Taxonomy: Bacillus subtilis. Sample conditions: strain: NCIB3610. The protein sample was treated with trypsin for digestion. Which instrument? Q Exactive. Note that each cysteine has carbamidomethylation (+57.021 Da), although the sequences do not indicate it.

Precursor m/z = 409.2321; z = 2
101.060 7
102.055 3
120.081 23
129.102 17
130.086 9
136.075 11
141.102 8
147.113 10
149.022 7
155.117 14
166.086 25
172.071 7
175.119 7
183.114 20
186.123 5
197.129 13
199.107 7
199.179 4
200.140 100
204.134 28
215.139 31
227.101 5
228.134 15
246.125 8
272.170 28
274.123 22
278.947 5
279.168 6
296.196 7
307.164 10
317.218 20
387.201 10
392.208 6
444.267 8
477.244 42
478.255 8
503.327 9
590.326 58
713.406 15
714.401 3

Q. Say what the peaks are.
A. 147.11 y1; 204.13 y2; 317.22 y3; 477.24 y4; 590.33 y5; 228.13 b2; 129.10 y1-H2O; 130.09 y1-NH3; 186.12 y2-H2O; 200.14 a2; 246.13 int IC-CO; 274.12 int IC

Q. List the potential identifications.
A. NIICIGK
Confidence: 0.99

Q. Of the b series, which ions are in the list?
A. b2.

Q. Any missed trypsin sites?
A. None present.

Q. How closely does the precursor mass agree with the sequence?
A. m/z (calc) = 409.2337; error = -3.8 ppm.

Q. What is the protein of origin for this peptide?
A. Oxaloacetate tautomerase YisK (yisK, O06724), residues 93 to 99.